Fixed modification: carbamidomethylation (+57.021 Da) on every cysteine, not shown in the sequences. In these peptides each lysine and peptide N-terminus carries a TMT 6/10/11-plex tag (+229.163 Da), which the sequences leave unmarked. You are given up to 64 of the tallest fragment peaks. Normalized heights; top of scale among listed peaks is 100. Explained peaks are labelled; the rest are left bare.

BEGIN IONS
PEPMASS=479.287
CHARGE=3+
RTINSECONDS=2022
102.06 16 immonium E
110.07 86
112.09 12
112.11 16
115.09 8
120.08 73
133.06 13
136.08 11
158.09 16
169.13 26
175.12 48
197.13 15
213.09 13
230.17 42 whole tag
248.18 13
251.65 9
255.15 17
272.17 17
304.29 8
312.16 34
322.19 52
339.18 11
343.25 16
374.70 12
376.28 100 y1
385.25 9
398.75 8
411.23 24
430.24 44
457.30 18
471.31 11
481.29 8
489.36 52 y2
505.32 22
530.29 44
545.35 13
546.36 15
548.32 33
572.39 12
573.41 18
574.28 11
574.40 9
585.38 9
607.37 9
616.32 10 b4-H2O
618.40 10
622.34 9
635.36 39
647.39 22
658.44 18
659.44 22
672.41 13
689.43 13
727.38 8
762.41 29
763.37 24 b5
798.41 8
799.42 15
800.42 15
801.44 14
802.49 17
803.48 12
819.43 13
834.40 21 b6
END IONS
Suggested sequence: DTSTEALLK
Reliability: probable
Modified residues: only the fixed ones; Bond coverage: 4 of 8; Source protein: GATA zinc finger domain containing 2A (Gatad2a, A0ABK0LDI1); Position in protein: 123-131; Order not shown by the fragments: D1-E5

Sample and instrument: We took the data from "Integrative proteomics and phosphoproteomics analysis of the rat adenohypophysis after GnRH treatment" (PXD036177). Sample species: Rattus norvegicus. The digesting enzyme was trypsin. Mass spectrometer: Q Exactive HF. Fragmentation method: HCD.